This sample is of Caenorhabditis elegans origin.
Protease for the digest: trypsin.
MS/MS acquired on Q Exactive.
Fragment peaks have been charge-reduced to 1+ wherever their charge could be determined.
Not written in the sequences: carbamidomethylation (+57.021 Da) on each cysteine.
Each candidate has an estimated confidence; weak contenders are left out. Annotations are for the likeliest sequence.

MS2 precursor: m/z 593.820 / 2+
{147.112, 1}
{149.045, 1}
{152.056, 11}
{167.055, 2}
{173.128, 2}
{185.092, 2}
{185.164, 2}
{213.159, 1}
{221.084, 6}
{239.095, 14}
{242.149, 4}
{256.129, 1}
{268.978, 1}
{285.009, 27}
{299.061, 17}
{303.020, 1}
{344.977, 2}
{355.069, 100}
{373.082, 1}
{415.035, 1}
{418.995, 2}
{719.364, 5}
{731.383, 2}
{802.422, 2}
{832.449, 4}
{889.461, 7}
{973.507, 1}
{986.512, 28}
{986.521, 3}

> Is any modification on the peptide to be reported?
No modifications to list.

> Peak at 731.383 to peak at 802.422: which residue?
Difference 71.039, in line with alanine (A) (residue mass 71.037).

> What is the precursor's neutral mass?
Neutral mass = 2 × (m/z − 1.00728) = 1185.625 Da.

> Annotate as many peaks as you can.
y1 (147.112), a2 (173.128), y6 (731.383), y7 (802.422), y8 (889.461), y9 (986.512)

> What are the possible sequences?
LSPSAIQDLDK (99%)

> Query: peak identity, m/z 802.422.
m/z 802.422 is labelled y7, which refers to the last 7 residues (AIQDLDK), charge 1+.

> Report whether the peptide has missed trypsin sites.
Missed cleavages: none.

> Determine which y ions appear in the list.
y1, y6, y7, y8 and y9.